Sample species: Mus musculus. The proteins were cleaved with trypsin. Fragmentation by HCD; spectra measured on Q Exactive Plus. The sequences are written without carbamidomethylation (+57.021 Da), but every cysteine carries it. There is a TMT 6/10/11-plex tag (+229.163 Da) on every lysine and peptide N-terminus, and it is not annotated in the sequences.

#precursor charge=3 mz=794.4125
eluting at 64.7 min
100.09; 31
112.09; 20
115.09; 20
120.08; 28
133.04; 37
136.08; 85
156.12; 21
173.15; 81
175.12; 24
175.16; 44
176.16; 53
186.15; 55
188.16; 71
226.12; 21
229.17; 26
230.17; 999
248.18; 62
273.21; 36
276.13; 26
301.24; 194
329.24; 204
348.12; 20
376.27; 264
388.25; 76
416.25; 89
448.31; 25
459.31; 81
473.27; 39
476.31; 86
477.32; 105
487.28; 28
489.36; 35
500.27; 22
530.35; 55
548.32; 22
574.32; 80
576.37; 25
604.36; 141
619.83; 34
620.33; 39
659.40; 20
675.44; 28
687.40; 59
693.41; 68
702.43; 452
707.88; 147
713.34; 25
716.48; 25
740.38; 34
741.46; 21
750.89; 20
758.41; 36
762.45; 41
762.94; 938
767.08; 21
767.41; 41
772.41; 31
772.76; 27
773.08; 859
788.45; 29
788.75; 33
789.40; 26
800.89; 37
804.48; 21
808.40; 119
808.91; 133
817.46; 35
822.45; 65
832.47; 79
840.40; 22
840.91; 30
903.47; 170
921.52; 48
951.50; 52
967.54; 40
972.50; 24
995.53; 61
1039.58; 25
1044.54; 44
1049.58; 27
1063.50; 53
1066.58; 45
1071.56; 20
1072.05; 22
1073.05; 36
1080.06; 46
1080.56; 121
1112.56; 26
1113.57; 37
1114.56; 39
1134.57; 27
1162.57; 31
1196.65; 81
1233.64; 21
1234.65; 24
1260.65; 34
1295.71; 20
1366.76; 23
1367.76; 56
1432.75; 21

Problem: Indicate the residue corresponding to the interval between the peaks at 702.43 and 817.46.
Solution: Observed 115.03, residue mass 115.03, matched to aspartate (D).

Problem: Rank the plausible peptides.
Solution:
- WGTLTDCVVM(+15.99)RDPQTK	0.99

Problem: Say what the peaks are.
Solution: 112.09 immonium R-NH3 | 133.04 immonium C(cam) | 230.17 intact tag | 376.27 y1 | 388.25 a1 | 416.25 b1 | 459.31 y2-H2O | 473.27 b2 | 477.32 y2 | 487.28 y6++ | 574.32 b3 | 687.40 b4 | 702.43 y4 | 773.08 parent-CH4SO+++ | 788.45 b5 | 788.75 parent-NH3+++ | 817.46 y5 | 840.40 b12++ | 840.91 b12++ isotope | 903.47 b6 | 1063.50 b7 | 1134.57 a8 | 1162.57 b8